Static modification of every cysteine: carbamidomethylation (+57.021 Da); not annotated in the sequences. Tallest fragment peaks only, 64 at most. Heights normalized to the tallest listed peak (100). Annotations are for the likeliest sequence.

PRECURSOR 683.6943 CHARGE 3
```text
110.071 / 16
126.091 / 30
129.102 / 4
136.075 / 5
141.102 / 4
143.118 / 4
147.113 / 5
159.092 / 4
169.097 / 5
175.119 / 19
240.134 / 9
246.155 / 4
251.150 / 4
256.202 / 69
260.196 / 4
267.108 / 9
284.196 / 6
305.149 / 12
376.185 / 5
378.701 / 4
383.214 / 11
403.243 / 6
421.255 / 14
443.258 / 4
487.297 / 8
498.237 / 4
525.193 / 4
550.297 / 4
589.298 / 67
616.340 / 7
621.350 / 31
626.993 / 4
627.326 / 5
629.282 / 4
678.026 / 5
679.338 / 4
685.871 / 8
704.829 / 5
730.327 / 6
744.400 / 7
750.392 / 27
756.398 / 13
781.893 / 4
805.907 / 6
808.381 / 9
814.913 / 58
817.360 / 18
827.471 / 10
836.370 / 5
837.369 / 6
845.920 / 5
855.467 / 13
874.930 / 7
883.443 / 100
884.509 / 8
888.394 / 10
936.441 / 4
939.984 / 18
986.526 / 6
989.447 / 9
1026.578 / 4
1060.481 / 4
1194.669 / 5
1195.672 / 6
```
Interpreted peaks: y1 +R (175.12), y2 +A (246.16), y4 +QL (487.30), y5 +E (616.34), y6 +Q (744.40), y8 +EL (986.53), y10++ +VR (621.35), y11++ +E (685.87), y12++ +E (750.39), y13++ +E (814.91), y14++ +H (883.44), y14+++ (589.30), y15++ +I (939.98), y15+++ (626.99), b2 +(ac)-KI (284.20), b3 +H (421.26), b4 +E (550.30), b5 +E (679.34), b6 +E (808.38), b12++ (781.89), b13++ +Q (845.92), y13-H2O++ (805.91), y14-NH3++ (874.93), b3-H2O (403.24), a1 (143.12), a2 (256.20), IH internal (251.15), HE internal (267.11), HEEE internal (525.19), H immonium (110.07), y15+++ isotope (627.33)
Peptide call: (ac)-KIHEEEVRELQEQLAR (98%)
Formula: C87H145N27O30
Monoisotopic mass: 2048.0651 Da
Precursor error: -1.9 ppm
Intensity explained: 69%
Protein: Glial fibrillary acidic protein (GFAP, P14136)
Species: Homo sapiens
Neutral mass: 2048.061 Da
Residues the ladder does not order: V7-R8, E9-L10

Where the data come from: Origin (species): Homo sapiens. Recorded for this sample: clinical group: histologically normal; time: adult; material: spinal cord; extract: basic reversed-phase peptide fractionation; method: basic reversed-phase fractionation, LTQ Orbitrap Elite; fraction: 05. The protease here was trypsin. MS2 fragmentation method: HCD.